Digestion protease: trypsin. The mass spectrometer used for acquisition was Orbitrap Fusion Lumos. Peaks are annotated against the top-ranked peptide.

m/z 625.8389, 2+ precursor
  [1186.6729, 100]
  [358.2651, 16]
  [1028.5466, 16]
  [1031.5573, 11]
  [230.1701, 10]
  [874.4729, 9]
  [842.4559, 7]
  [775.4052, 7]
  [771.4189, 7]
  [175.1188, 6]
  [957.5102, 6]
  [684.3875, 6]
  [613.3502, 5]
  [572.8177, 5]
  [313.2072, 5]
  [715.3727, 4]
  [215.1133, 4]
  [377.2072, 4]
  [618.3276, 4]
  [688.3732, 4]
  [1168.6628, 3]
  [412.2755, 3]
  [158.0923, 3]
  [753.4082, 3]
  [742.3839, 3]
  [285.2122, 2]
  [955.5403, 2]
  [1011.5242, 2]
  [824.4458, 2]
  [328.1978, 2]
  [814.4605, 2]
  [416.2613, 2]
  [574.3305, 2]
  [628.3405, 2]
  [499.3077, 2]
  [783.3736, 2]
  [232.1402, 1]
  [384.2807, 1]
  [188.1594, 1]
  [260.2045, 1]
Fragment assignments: {"158.0923": "y1-17", "175.1188": "y1", "215.1133": "y2-17", "230.1701": "intact tag", "232.1402": "y2", "328.1978": "y3-17", "377.2072": "b1", "412.2755": "b2-64", "416.2613": "y4", "499.3077": "b3-64", "574.3305": "y6", "613.3502": "b4-64", "684.3875": "b5-64", "688.3732": "y7", "771.4189": "b6-64", "775.4052": "y8", "842.4559": "b7-64", "874.4729": "y9", "955.5403": "b8-64"}
Peptide candidates:
  (tmt)-M(ox)VSNASALGR | 0.99
Chemical formula: C48[13C]4H92N15[15N]O17S | Calculated monoisotopic mass: 1249.6652 Da | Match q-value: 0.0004